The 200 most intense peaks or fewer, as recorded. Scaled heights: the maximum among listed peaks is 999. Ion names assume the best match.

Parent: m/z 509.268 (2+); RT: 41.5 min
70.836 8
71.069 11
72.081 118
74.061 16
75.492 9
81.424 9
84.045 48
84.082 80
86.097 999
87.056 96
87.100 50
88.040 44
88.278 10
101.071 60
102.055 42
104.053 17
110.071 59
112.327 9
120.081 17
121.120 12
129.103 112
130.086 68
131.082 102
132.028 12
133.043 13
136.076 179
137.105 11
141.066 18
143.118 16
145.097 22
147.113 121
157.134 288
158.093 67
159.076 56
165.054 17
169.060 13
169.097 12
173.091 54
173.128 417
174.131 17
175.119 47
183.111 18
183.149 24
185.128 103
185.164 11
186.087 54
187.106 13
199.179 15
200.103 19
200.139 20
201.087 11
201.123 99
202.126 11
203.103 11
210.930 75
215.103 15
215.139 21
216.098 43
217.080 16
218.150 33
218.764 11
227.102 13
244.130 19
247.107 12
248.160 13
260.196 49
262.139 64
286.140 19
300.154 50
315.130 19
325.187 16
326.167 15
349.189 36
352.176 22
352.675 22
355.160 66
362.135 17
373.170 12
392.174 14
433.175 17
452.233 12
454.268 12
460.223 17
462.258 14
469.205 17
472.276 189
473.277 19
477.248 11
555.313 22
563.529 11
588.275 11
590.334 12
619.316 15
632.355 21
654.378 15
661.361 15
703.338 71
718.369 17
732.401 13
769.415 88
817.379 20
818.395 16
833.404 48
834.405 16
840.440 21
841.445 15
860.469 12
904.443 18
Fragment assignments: 147.11 -> y1 +K | 262.14 -> y2 +D | 472.28 -> y4 +PI | 619.32 -> y5 +M[Oxidation] | 833.40 -> y7 +DV | 904.44 -> y8 +A | 185.13 -> b2 +LA | 300.15 -> b3 +D | 129.10 -> y1-H2O | 130.09 -> y1-NH3 | 244.13 -> y2-H2O | 454.27 -> y4-H2O | 555.31 -> y5-CH4SO | 654.38 -> y6-CH4SO | 840.44 -> y8-CH4SO | 157.13 -> a2 | 187.11 -> DV-CO internal | 215.10 -> DV internal | 286.14 -> ADV internal | 362.14 -> DVM[Oxidation] internal | 433.18 -> ADVM[Oxidation] internal | 72.08 -> immonium V | 84.08 -> immonium K-NH3 | 86.10 -> immonium L/I | 88.04 -> immonium D | 104.05 -> immonium M | 87.10 -> immonium L/I 13C | 473.28 -> y4 13C | 834.41 -> y7 13C | 841.45 -> y8-CH4SO 13C
Likeliest peptide: LADVM[Oxidation]PIDK [high]
Molecular formula: C44H76N10O15S
Theoretical neutral mass: 1016.5212 Da
Backbone bonds with an ion: 7 of 8
Observed mass: 1016.521 Da
Residues the ladder does not order: P6-I7

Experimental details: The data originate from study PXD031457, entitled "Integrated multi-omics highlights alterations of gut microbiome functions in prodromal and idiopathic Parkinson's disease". The sample: organism: human gut metagenome; material: feces. The protease used was trypsin. The instrument in this experiment was Q Exactive HF.